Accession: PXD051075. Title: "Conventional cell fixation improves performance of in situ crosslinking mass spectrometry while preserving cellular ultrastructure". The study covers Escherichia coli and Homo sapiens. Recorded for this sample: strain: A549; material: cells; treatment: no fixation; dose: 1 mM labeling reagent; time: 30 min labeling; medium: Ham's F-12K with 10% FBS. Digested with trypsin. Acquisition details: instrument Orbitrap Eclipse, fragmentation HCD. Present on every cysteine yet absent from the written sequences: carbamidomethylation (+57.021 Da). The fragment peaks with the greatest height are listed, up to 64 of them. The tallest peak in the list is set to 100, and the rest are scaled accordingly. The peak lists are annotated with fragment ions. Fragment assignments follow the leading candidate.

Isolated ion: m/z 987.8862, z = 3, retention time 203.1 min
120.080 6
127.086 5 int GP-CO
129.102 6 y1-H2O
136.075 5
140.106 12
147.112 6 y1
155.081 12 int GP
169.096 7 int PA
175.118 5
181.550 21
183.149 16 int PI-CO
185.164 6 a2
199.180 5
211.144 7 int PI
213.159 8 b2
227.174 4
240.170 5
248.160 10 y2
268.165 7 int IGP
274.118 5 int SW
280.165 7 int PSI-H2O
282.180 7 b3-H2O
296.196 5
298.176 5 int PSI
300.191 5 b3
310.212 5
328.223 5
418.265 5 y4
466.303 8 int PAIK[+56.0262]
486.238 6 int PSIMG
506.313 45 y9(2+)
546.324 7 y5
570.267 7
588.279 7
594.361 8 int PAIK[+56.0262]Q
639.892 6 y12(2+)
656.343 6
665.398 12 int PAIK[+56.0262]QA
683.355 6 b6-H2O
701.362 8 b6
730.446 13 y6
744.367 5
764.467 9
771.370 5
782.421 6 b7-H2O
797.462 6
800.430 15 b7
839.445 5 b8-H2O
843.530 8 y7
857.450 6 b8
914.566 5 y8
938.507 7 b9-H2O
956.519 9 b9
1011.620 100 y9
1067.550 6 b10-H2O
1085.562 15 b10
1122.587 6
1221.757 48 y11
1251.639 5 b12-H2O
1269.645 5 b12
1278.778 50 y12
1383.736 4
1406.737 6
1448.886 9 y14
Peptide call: IVSWSQVGVEPSIMGIGPIPAIK[+56.0262]QAVTK - strong
Modifications: propionylation on K23
Chemical formula: C136H225N33O38S
Calculated monoisotopic mass: 2960.6409 Da
Backbone bonds with an ion: 19 of 27
From protein: Acetyl-CoA acetyltransferase, cytosolic (ACAT2, Q9BWD1)
Protein positions: 280-307
Protein's organism: Homo sapiens
Measured neutral mass: 2960.637 Da